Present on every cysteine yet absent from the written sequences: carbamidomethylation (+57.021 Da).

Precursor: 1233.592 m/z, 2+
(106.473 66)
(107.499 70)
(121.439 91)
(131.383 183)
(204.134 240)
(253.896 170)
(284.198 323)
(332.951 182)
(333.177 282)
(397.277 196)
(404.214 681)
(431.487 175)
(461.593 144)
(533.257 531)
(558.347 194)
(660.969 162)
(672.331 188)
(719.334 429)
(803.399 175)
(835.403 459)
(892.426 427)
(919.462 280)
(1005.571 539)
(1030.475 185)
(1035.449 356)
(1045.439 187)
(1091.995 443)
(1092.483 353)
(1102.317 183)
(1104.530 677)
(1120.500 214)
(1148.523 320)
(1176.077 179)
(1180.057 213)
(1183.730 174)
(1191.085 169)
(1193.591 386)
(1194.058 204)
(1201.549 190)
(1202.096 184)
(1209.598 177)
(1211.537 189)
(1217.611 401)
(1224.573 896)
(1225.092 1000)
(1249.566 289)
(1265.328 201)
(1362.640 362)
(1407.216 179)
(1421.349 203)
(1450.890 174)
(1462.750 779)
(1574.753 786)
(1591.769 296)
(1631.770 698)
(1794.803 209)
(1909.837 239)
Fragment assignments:
y2	204.134
b3	284.198
y3	333.177
b4	397.277
y4	404.214
y5	533.257
b6	672.331
y6	719.334
b7	835.403
b8	892.426
y8	919.462
y9-NH3	1030.475
y18^2	1035.449
y19^2	1091.995
y10	1104.530
b10	1120.500
y20^2	1148.523
y11	1217.611
p-H2O^2	1224.573
p-NH3^2	1225.092
b11	1249.566
b12	1362.640
y14	1574.753
y15	1631.770
y16	1794.803
y17	1909.837
Match: AVLICDYGPMELGQSLWEAEGK
P(correct): 99%
Also possible: none found
Bonds covered: 16 of 21; Precursor neutral mass: 2465.169 Da; Stretches of unproven order: A1-V2, P9-M10, G13-Q14, S15-L16, G21-K22

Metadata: For these spectra the fragmentation method was HCD. No biological sample was used; the peptides were synthesised.